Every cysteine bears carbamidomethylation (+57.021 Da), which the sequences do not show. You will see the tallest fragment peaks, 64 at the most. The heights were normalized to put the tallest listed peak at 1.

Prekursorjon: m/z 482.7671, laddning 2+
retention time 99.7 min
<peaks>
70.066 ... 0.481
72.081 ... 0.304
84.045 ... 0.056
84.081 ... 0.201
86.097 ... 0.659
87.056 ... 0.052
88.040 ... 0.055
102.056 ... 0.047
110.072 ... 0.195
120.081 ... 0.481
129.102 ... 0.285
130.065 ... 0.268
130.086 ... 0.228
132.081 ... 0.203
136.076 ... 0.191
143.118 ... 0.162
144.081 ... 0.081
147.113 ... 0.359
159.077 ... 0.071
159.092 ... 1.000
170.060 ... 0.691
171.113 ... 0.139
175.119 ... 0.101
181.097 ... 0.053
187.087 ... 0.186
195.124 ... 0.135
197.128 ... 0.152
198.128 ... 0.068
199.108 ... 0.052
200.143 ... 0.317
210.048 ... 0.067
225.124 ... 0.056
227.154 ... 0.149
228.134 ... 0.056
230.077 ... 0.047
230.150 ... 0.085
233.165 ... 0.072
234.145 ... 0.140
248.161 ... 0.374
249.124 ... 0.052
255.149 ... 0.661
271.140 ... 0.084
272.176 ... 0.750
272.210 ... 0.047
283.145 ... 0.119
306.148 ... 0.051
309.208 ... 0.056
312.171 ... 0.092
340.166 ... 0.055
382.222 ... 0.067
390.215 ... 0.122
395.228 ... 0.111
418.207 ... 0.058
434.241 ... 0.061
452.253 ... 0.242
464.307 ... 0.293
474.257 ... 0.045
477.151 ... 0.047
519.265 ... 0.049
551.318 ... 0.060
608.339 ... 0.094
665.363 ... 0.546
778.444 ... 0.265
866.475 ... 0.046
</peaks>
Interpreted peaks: 147.113 = y1+ | 248.161 = y2+ | 395.228 = y3+ | 452.253 = y4+ | 551.318 = y5+ | 608.339 = y6+ | 665.363 = y7+ | 778.444 = y8+ | 129.102 = y1-H2O+ | 130.086 = y1-NH3+ | 230.150 = y2-H2O+ | 434.241 = y4-H2O+ | 272.176 = a2+ | 474.257 = precursor-NH3++ | 143.118 = LG-CO internal | 171.113 = LG internal | 228.134 = LGG internal | 249.124 = FT internal | 271.140 = GGVG internal | 72.081 = imm. V | 84.081 = imm. K-NH3 | 86.097 = imm. L/I | 120.081 = imm. F | 159.092 = imm. W
Candidate peptides: {"WLGGVGFTK": "99%"}
Mass error: +1.9 ppm
Share of listed intensity explained: 54%
Backbone bonds with an ion: 8 of 8
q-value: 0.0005

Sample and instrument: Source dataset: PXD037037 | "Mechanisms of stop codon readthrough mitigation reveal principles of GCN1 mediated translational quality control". The study's record names Caenorhabditis elegans and Homo sapiens. Proteolysis: trypsin. The peptide ions were fragmented by HCD; the mass spectrometer was Q Exactive HF.